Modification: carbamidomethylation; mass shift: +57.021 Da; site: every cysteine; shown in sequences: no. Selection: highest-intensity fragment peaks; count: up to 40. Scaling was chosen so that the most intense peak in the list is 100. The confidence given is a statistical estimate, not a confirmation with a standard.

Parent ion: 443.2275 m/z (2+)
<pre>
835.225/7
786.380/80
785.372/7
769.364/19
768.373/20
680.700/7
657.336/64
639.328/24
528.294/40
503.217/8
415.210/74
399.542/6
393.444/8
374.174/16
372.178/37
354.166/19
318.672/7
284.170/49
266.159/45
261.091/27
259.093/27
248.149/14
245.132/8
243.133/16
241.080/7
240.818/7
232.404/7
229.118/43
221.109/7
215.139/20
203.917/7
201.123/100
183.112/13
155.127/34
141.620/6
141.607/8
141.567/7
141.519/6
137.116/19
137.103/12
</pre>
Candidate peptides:
1) VEEIMEK[Label:13C(6)15N(2)] [confident]
Molecular formula: C31[13C]6H64N6[15N]2O14S
Monoisotopic mass: 884.4405 Da
Share of listed intensity explained: 83%
Bonds covered: 6 of 6
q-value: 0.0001
Observed mass: 884.440 Da
Interpreted peaks: y1 155.127, y2 284.170, y3 415.210, y4 528.294, y5 657.336, y6 786.380, b2 229.118, y1-H2O 137.116, y2-H2O 266.159, y5-H2O 639.328, y6-H2O 768.373, a2 201.123, int(EI-CO) 215.139, int(EE-H2O) 241.080, int(EI) 243.133, int(IM) 245.132, int(EE) 259.093, int(ME) 261.091, int(EEI-H2O) 354.166, int(EEI) 372.178, int(EIM) 374.174, int(EEIM) 503.217

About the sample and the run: The sample analysed here came from Homo sapiens. The study captures proteins bound to CGG repeat RNA inside cells to find regulators of repeat-associated non-AUG (RAN) translation in FXTAS. HEK293T cells were SILAC-labelled, with light cells expressing a PP7-tagged AUG-nLuc control RNA, medium cells a CGG100 repeat RNA and heavy cells a GGGGCC70 repeat RNA. Tagged RNAs were pulled down via FLAG-tagged PP7 coat protein under basal conditions or after thapsigargin-induced stress, in two independent experiments. Sample details: strain: HEK293T; material: cells; extract: FLAG pull-down of PP7-tagged RNA. The protease here was trypsin. The mass spectrometer used was Orbitrap Fusion, with HCD as the fragmentation method.